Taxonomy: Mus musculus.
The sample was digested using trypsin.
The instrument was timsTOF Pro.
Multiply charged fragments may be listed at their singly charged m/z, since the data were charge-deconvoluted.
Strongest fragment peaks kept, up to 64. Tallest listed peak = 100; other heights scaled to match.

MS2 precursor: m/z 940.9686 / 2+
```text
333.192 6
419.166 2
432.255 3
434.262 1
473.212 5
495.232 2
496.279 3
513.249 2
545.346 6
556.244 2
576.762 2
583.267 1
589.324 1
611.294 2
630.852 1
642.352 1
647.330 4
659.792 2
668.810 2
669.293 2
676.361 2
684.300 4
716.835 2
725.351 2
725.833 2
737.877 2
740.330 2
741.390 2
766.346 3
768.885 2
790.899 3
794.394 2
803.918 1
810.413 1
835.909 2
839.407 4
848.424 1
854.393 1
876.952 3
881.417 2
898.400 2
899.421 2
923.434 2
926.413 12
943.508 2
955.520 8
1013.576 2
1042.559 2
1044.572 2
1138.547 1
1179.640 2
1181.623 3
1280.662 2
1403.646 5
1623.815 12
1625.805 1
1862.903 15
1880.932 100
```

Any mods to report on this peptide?
No, none.

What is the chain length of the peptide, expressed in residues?
The peptide has 18 residues.

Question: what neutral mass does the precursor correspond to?
Applying (m/z − 1.00728) × 2 yields 1879.923 Da.

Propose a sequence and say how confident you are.
WASGAGATHSPPTDLVWK [99%]

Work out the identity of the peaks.
y2 333.192
y3 432.255
y4 545.346
y8 955.520
y9 1042.559
y11 1280.662
y12++ 676.361
y15++ 768.885
y16 1623.815
b5 473.212
b10 926.413
b13++ 611.294
b14++ 668.810
b15++ 725.351
y5-H2O 642.352
y17-NH3++ 839.407
b7-H2O 583.267
b8-H2O 684.300
b14-H2O++ 659.792
p 1880.932

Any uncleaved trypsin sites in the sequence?
Missed cleavages: none.